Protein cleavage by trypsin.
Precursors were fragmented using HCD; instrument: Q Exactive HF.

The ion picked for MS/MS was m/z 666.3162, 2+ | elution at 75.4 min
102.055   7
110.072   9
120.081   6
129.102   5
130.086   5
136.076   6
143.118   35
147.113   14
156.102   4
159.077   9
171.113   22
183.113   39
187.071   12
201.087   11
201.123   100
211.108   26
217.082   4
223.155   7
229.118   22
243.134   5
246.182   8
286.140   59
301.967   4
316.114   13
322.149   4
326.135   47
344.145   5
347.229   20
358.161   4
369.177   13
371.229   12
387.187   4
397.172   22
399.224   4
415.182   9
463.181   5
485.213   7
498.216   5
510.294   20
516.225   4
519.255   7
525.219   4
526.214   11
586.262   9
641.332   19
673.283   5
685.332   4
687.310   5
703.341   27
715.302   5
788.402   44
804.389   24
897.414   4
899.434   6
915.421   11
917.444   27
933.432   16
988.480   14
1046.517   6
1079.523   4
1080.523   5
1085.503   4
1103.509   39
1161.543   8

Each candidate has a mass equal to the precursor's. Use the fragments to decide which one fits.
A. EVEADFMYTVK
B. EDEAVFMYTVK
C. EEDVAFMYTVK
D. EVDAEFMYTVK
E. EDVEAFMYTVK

Choice D, EVDAEFMYTVK.

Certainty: 0.99
Matched peaks: 102.06 a1 | 120.08 imm. F | 129.10 y1-H2O | 130.09 y1-NH3 | 136.08 imm. Y | 147.11 y1 | 159.08 int(DA-CO) | 187.07 int(DA) | 201.09 int(AE) | 201.12 a2 | 211.11 b2-H2O | 229.12 b2 | 246.18 y2 | 286.14 int(VDA) | 316.11 int(DAE) | 326.14 b3-H2O | 344.15 b3 | 347.23 y3 | 387.19 a4 | 397.17 b4-H2O | 415.18 b4 | 463.18 int(DAEF) | 510.29 y4 | 526.21 b5-H2O | 641.33 y5 | 673.28 b6-H2O | 788.40 y6 | 899.43 y7-H2O | 917.44 y7 | 988.48 y8 | 1085.50 y9-H2O | 1103.51 y9